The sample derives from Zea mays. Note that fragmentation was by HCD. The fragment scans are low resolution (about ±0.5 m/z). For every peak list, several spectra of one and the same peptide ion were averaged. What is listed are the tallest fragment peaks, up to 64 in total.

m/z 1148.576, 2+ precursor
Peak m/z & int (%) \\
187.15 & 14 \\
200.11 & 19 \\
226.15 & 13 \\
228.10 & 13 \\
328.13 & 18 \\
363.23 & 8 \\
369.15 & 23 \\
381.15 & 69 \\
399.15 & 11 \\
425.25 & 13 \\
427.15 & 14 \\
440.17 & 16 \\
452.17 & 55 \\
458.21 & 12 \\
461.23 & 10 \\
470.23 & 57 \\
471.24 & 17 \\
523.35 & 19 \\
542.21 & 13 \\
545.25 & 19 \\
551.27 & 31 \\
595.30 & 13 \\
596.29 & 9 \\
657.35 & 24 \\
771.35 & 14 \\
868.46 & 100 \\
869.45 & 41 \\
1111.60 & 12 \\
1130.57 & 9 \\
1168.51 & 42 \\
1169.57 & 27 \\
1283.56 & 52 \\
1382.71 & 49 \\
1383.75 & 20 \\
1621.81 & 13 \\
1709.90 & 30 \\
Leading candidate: SLVTSVAQQVDGENPNLYFSK
Assignment confidence: 0.90
Molecular formula: C101H158N26O35
Theoretical neutral mass: 2295.1383 Da
Backbone bonds with an ion: 9 of 20
Explained peaks: {"y_3": 381.15, "y_5": 657.35, "y_6": 771.35, "y_7": 868.46, "y_9": 1111.60, "y_10": 1168.51, "y_11": 1283.56, "y_12": 1382.71, "y_15": 1709.90, "y_3-H2O": 363.23, "b_5-H2O": 470.23, "b_16-H2O": 1621.81, "b_5-H2O 13C": 471.24, "y_7 13C": 869.45, "y_10 13C": 1169.57, "y_12 13C": 1383.75}